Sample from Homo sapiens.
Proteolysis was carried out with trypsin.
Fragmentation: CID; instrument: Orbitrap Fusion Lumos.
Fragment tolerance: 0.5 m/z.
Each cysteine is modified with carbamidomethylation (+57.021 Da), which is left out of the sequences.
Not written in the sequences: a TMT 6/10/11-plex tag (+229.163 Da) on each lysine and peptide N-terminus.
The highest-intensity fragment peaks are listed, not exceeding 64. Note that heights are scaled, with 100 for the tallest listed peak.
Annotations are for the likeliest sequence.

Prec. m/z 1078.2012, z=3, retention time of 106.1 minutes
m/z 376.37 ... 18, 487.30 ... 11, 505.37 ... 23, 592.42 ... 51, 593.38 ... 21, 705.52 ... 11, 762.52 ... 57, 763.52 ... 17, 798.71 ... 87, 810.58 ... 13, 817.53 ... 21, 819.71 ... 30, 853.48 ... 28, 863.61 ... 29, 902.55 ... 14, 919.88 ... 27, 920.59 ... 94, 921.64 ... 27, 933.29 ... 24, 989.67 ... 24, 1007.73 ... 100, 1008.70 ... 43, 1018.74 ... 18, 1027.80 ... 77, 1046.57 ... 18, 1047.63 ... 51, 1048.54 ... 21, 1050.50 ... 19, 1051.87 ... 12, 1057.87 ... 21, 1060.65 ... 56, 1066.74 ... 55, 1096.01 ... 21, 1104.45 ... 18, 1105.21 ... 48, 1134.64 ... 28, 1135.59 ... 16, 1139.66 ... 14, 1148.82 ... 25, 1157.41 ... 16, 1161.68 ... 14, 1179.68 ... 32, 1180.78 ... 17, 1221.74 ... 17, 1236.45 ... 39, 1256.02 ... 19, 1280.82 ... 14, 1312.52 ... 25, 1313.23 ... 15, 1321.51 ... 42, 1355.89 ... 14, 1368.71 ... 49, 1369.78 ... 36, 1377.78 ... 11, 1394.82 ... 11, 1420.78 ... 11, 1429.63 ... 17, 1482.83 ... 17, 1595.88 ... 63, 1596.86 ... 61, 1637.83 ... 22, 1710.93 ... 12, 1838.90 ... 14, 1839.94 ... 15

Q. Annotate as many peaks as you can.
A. {"1007.73": "y8", "920.59": "y7", "798.71": "b13²⁺", "1027.80": "b17²⁺", "1595.88": "b13", "1596.86": "b13+i", "762.52": "y5", "1060.65": "y9-H2O", "1047.63": "b8", "592.42": "y3", "1368.71": "b11", "1008.70": "y8+i", "1321.51": "b24²⁺", "1236.45": "b22²⁺", "1369.78": "b11+i", "1179.68": "y10", "819.71": "y14²⁺", "863.61": "y6", "1134.64": "b9", "921.64": "y7+i", "919.88": "b15²⁺", "989.67": "y8-H2O", "933.29": "y16²⁺", "505.37": "y2", "1637.83": "y14", "817.53": "b6", "593.38": "y3+i", "1048.54": "b8+i", "1050.50": "y18²⁺", "376.37": "y1", "1018.74": "b17-H2O²⁺", "1221.74": "b10", "763.52": "y5+i", "1180.78": "y10+i", "1429.63": "b26²⁺", "1482.83": "b12", "1157.41": "b20²⁺", "1135.59": "b9+i", "1839.94": "b15+i", "1161.68": "y10-H2O", "902.55": "y7-H2O", "1838.90": "b15", "1355.89": "b25-H2O²⁺", "1280.82": "y11", "810.58": "y14-H2O²⁺", "705.52": "y4", "1394.82": "y12", "487.30": "b3", "1377.78": "y12-NH3"}

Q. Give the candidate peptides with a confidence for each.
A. ASVNSETESSFNINENTTASGTGLSEK - very strong

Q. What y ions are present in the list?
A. y1, y2, y3, y4, y5, y6, y7, y8, y10, y11, y12, y14, y16 and y18.